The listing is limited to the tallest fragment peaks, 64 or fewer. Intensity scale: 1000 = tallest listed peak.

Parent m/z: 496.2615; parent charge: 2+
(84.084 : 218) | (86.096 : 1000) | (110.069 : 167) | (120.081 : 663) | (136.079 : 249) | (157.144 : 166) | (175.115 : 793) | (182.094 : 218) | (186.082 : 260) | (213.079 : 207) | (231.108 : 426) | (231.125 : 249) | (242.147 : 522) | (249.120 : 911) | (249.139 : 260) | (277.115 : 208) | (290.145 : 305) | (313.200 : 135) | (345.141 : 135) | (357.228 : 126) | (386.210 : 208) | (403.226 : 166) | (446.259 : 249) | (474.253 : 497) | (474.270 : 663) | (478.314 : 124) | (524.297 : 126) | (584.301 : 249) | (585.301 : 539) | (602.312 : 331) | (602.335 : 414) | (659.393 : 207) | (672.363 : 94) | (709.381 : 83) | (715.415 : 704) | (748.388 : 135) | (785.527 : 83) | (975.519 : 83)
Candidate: EFLQAIDR - very high, 99%
Chemical formula: C44H70N12O14; Monoisotopic mass: 990.5134 Da; Mass error: -5.0 ppm; Backbone bonds with an ion: 5 of 7; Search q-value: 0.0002; Precursor neutral mass: 990.508 Da
Marked peaks: {"86.096": "Imm-L/I", "249.120": "a2", "715.415": "y6", "120.081": "Imm-F", "474.270": "y4", "585.301": "y5-NH3", "602.335": "y5", "290.145": "y2", "277.115": "b2", "386.210": "y3-NH3", "403.226": "y3"}

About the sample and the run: In terms of species, the sample is from Bacillus subtilis. Experimental condition: extract: phosphopeptide enrichment. The digest was prepared with trypsin. The instrument used was TripleTOF 5600.